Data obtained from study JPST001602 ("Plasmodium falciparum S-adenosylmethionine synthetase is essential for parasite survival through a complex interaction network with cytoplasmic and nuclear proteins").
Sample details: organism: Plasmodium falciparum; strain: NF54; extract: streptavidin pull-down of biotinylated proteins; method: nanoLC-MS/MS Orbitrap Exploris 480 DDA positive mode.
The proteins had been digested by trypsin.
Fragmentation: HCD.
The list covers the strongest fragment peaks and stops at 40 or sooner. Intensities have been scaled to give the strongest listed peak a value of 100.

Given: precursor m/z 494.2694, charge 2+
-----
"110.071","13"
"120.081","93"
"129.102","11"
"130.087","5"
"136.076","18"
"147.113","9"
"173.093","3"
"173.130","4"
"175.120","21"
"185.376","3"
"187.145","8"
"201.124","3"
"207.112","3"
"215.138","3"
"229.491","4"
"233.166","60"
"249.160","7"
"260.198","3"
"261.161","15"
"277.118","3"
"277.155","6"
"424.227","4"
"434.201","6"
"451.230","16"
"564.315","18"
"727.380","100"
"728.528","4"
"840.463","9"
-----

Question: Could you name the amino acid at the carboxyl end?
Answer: Arginine, R.

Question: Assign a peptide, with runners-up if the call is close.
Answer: FIYLFER
How sure: 98%

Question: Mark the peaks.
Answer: imm(F) at 120.08, imm(Y) at 136.08, y1+ at 175.12, a2+ at 233.17, IY-CO internal at 249.16, b2+ at 261.16, FE internal at 277.12, IY internal at 277.16, b3+ at 424.23, y3-NH3+ at 434.20, y3+ at 451.23, y4+ at 564.32, y5+ at 727.38, y6+ at 840.46

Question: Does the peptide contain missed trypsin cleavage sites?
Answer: Zero.

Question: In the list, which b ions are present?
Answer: b2 and b3.

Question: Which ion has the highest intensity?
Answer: Peak at m/z 727.380, assigned y5+: the last 5 residues (YLFER), charge 1+.